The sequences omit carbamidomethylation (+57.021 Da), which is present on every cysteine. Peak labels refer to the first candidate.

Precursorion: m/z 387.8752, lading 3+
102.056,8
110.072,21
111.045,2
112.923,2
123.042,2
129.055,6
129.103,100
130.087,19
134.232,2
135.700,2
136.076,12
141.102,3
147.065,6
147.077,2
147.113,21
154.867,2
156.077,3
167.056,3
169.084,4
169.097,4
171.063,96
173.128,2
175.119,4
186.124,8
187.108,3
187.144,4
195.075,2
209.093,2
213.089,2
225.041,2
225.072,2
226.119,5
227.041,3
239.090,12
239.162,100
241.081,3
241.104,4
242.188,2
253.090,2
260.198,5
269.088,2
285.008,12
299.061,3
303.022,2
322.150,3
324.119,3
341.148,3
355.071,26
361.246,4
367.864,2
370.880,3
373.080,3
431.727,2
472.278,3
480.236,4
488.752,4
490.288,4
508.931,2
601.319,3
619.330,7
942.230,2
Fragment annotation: 147.113 = y1+ +K | 260.198 = y2+ +L | 361.246 = y3+ +T | 490.288 = y4+ +E | 619.330 = y5+ +E | 431.727 = y7++ +DK | 488.752 = y8++ +N | 186.124 = b2+ +GK | 129.103 = y1-H2O+ | 130.087 = y1-NH3+ | 242.188 = y2-H2O+ | 472.278 = y4-H2O+ | 601.319 = y5-H2O+ | 480.236 = y8-NH3++ | 169.097 = b2-NH3+ | 102.056 = Imm-E
Plausible peptides: {"GKNDKEETLK": "99%"}
Mods: none | Formula: C48H84N14O19 | Intensity explained: 34% | Bonds covered: 7 of 9 | Stretches of unproven order: G1-K2, D4-K5

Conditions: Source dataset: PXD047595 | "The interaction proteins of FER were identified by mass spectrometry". The sample was obtained from Arabidopsis thaliana. Recorded for this sample: genotype: FER-GFP transgenic; treatment: FER-GFP pull-down. Proteolysis was carried out with trypsin. Instrument: Q Exactive Plus (fragmentation by HCD).